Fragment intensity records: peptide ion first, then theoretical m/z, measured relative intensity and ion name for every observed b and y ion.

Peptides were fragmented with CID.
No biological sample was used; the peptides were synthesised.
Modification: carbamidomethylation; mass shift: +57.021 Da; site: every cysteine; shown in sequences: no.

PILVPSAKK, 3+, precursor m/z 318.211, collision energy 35
- 147.1128 (6) y1
- 211.1441 (44) b2
- 265.6685 (100) y5²⁺
- 275.2078 (6) y2
- 324.2282 (31) b3
- 346.2449 (19) y3
- 371.7447 (59) y7²⁺
- 403.7604 (6) b8²⁺
- 423.2966 (69) b4
- 428.2867 (31) y8²⁺
- 433.2769 (44) y4
- 530.3297 (91) y5
- 629.3981 (3) y6

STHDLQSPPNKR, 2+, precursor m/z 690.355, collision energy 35
- 441.1729 (20) b4
- 514.3096 (3) y4
- 527.7856 (12) y9²⁺
- 554.2569 (24) b5
- 596.3151 (66) y10²⁺
- 611.3624 (100) y5
- 646.8389 (13) y11²⁺
- 682.3155 (41) b6
- 698.3944 (21) y6
- 769.3475 (50) b7
- 826.4530 (16) y7
- 866.4003 (3) b8
- 939.5370 (51) y8
- 963.4531 (3) b9
- 1054.5640 (9) y9
- 1205.5909 (9) b11
- 1292.6705 (3) y11

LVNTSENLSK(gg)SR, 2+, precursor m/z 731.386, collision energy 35
- 213.1598 (2) b2
- 262.1510 (21) y2
- 327.2027 (7) b3
- 428.2504 (9) b4
- 504.2889 (32) y3
- 515.2824 (4) b5
- 517.7649 (7) y8²⁺
- 568.2888 (11) y9²⁺
- 591.3209 (89) y4
- 625.3102 (100) y10²⁺
- 644.3250 (7) b6
- 674.8444 (54) y11²⁺
- 704.4050 (33) y5
- 758.3679 (4) b7
- 818.4479 (56) y6
- 871.4520 (19) b8
- 947.4905 (48) y7
- 958.4840 (6) b9
- 1034.5225 (56) y8
- 1135.5702 (24) y9
- 1200.6219 (15) b10
- 1249.6132 (20) y10
- 1287.6539 (6) b11

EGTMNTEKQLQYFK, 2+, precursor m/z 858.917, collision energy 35
- 294.1812 (28) y2
- 457.2445 (56) y3
- 533.2025 (11) b5
- 585.3031 (28) y4
- 630.7981 (11) b11²⁺
- 649.8406 (22) y10²⁺
- 698.3872 (50) y5
- 712.3297 (17) b12²⁺
- 715.3608 (39) y11²⁺
- 763.2927 (11) b7
- 765.8847 (28) y12²⁺
- 785.8640 (17) b13²⁺
- 794.3954 (100) y13²⁺
- 826.4457 (61) y6
- 891.3876 (11) b8
- 954.5407 (83) y7
- 1019.4462 (17) b9
- 1083.5834 (39) y8
- 1132.5303 (28) b10
- 1184.6310 (56) y9
- 1260.5889 (39) b11
- 1298.6740 (44) y10
- 1423.6522 (28) b12
- 1570.7206 (11) b13

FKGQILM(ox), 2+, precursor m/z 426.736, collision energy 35
- 166.0532 (61) y1
- 231.1290 (8) b4²⁺
- 276.1707 (43) b2
- 279.1373 (59) y2
- 333.1921 (2) b3
- 344.2130 (3) b6²⁺
- 392.2214 (34) y3
- 461.2507 (26) b4
- 520.2800 (2) y4
- 574.3348 (46) b5
- 577.3014 (57) y5
- 687.4188 (100) b6
- 705.3964 (5) y6

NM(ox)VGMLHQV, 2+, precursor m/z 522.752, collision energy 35
- 246.1448 (4) y2
- 262.0856 (71) b2
- 361.1540 (36) b3
- 383.2037 (23) y3
- 392.2127 (1) y7²⁺
- 400.1831 (1) b7²⁺
- 418.1755 (9) b4
- 464.2124 (49) b8²⁺
- 465.7304 (14) y8²⁺
- 496.2878 (28) y4
- 549.2159 (7) b5
- 627.3283 (13) y5
- 662.3000 (7) b6
- 684.3497 (100) y6
- 783.4182 (97) y7
- 799.3589 (12) b7
- 927.4175 (2) b8

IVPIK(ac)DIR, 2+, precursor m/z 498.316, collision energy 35
- 213.1598 (6) b2
- 288.2030 (5) y2
- 392.2398 (100) y6²⁺
- 708.4291 (1) b6
- 783.4723 (23) y6

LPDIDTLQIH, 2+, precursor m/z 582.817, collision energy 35
- 211.1441 (3) b2
- 269.1608 (4) y2
- 326.1711 (13) b3
- 397.2194 (3) y3
- 439.2551 (5) b4
- 510.3035 (5) y4
- 526.2745 (100) y9²⁺
- 554.2820 (13) b5
- 611.3511 (11) y5
- 655.3297 (3) b6
- 726.3781 (26) y6
- 768.4138 (2) b7
- 839.4622 (9) y7
- 896.4724 (6) b8
- 954.4891 (18) y8
- 1009.5565 (6) b9
- 1051.5419 (4) y9

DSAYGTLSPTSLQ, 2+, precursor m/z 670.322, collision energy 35
- 260.1605 (4) y2
- 274.1034 (2) b3
- 347.1925 (3) y3
- 437.1667 (7) b4
- 494.1881 (4) b5
- 545.2930 (63) y5
- 595.2358 (11) b6
- 632.3250 (100) y6
- 708.3199 (58) b7
- 745.4091 (15) y7
- 795.3519 (47) b8
- 846.4567 (7) y8
- 903.4782 (18) y9
- 993.4524 (7) b10
- 1066.5415 (7) y10
- 1080.4844 (5) b11
- 1137.5786 (2) y11
- 1193.5685 (23) b12

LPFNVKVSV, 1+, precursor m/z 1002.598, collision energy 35
- 358.2125 (2) b3
- 432.2816 (6) y4
- 472.2554 (6) b4
- 531.3501 (3) y5
- 571.3239 (32) b5
- 645.3930 (11) y6
- 699.4188 (41) b6
- 792.4614 (6) y7
- 798.4872 (100) b7
- 885.5193 (43) b8
- 889.5142 (4) y8